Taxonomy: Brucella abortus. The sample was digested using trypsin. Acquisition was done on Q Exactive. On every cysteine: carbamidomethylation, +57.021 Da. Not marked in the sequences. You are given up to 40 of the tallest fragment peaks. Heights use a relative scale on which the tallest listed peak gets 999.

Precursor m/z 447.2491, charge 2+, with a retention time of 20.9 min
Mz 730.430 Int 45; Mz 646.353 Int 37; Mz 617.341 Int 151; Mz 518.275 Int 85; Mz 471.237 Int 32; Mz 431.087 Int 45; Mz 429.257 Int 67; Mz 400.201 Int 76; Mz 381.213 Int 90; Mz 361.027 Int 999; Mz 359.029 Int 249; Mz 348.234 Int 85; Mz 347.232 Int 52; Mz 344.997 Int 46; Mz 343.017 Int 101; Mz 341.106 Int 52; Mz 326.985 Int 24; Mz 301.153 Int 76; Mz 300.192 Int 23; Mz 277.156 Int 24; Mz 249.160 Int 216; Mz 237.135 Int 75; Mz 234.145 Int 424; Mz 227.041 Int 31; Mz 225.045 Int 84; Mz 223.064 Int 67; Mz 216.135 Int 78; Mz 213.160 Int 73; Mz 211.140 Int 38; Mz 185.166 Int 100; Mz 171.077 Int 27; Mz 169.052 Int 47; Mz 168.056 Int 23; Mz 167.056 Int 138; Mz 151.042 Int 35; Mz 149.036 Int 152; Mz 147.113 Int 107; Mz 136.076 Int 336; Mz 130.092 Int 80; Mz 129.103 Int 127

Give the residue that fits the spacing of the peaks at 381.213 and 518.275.
The step is 137.062; histidine (H) has residue mass 137.059 and matches it.

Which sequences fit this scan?
YIVHYAK
P(correct): 0.99

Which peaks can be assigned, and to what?
129.10 [y1-18]; 136.08 [Y immonium]; 147.11 [y1]; 249.16 [a2]; 277.16 [b2]; 348.23 [a3]; 381.21 [y3]; 400.20 [int VHY]; 471.24 [int VHYA]; 518.28 [y4]; 617.34 [y5]; 730.43 [y6]

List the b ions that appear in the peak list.
b2.

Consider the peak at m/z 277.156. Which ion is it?
m/z 277.156 is identified as b2, representing the first 2 residues (YI), charge 1+.

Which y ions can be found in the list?
y1, y3, y4, y5 and y6.

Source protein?
Hypothetical lipoprotein (BruAb1_1361, Q57CE2), residues 117 to 123.